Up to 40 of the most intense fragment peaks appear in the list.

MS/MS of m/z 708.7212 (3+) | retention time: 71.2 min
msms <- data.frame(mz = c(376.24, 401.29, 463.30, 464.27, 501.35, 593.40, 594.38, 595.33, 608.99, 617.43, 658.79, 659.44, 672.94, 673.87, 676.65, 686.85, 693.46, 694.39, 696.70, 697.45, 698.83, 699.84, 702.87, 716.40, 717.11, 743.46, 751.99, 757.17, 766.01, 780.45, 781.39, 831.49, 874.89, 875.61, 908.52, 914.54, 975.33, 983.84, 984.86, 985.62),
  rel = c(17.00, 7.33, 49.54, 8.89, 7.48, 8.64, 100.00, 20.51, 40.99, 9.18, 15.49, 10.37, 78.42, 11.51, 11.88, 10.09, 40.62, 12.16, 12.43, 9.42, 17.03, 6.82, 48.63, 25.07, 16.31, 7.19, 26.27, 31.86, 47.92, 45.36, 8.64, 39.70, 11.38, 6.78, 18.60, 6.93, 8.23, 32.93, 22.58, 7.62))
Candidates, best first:
* (tmt)-REGTQLSSQQSVMSK(tmt) 0.99
Modifications: a TMT 6/10/11-plex tag on the N-terminus and a TMT 6/10/11-plex tag on K15
Monoisotopic mass: 2123.1410 Da
Precursor mass error: +0.3 ppm
Explained intensity: 69%
From protein: Protein mono-ADP-ribosyltransferase PARP14 (PARP14, Q460N5)
Residues: 1386-1400
Precursor neutral mass: 2123.142 Da
Explained peaks: 376.24: y1, 401.29: b5++, 463.30: y2, 464.27: y2 isotope, 501.35: b7++, 594.38: y3, 595.33: y3 isotope, 608.99: b9++, 672.94: b10++, 693.46: y4, 694.39: y4 isotope, 702.87: precursor-H2O+++, 716.40: b11++, 766.01: b12++, 780.45: y5, 781.39: y5 isotope, 831.49: b13++, 874.89: b14++, 908.52: y6, 914.54: b6

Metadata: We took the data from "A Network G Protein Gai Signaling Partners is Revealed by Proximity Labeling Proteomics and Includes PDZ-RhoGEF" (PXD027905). Source species: Homo sapiens. Cleavage enzyme: trypsin. Fragment spectra were generated by CID and measured on Orbitrap Fusion. The fragment scans are low resolution (about ±0.5 m/z).